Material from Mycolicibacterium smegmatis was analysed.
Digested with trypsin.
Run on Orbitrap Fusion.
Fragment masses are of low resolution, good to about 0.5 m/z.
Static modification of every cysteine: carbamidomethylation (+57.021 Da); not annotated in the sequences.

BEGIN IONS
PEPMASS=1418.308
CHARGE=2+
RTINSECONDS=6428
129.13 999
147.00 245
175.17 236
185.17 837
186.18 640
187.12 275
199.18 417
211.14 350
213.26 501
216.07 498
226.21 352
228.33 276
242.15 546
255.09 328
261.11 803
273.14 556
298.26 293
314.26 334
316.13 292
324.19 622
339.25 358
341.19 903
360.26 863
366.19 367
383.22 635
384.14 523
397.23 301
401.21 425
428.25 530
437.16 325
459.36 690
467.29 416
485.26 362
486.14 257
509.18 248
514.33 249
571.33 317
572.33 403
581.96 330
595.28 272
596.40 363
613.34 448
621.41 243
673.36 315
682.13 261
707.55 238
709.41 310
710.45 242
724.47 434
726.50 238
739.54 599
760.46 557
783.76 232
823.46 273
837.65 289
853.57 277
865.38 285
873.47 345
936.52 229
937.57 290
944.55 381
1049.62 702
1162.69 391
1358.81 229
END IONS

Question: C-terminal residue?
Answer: Lysine (K)

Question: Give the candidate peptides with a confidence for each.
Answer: VIQSGKPLLIIAEDVEGEALSTLVVNK
P(correct): 0.99

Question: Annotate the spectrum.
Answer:
147.00  y1
261.11  y2
360.26  y3
459.36  y4
572.33  y5
673.36  y6
760.46  y7
873.47  y8
944.55  y9
1358.81  y13
837.65  y16^2
213.26  b2
341.19  b3
428.25  b4
485.26  b5
613.34  b6
823.46  b8
936.52  b9
1049.62  b10
1162.69  b11
682.13  b13^2
739.54  b14^2
853.57  b16^2
129.13  y1-18
324.19  b3-17
467.29  b5-18
595.28  b6-18
185.17  a2

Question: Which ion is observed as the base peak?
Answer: Ion y1-18 is the peak at m/z 129.13: the last residue (K), charge 1+ after loss of water.

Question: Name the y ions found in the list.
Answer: y1, y2, y3, y4, y5, y6, y7, y8, y9, y13 and y16.

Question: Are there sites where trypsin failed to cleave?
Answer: None present.

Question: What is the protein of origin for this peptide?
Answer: Chaperonin GroEL 2 (groEL2, A0QQU5), residues 238 to 264.